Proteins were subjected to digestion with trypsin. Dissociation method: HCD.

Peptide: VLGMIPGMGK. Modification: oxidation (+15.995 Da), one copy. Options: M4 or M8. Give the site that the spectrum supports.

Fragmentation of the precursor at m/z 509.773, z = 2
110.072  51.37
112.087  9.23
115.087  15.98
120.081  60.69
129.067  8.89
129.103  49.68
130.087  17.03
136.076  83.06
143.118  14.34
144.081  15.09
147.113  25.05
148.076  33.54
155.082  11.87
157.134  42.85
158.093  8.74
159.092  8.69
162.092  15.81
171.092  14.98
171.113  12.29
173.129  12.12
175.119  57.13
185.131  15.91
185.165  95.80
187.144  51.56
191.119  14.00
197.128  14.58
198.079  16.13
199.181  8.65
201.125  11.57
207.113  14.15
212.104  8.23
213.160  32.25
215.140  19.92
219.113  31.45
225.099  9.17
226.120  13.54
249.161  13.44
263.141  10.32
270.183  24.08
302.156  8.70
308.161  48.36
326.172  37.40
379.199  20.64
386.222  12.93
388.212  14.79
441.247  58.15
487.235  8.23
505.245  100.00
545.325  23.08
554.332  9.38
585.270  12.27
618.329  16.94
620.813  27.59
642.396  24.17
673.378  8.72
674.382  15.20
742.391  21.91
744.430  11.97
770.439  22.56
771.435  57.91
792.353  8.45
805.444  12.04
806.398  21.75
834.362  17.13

Position of the modification: M8. Written out: VLGMIPGM(ox)GK. The observation of y5+ at 505.245 and y6+ at 618.329 is consistent with M8 and inconsistent with M4.

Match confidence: 98%
Assignments:
y1-H2O+ 129.103
y1-NH3+ 130.087
y1+ 147.113
a2+ 185.165
b2+ 213.160
b3+ 270.183
int LGM 302.156
y5-CH4SO+ 441.247
y5+ 505.245
y6-CH4SO+ 554.332
y6+ 618.329
y8-CH4SO+ 742.391
y8+ 806.398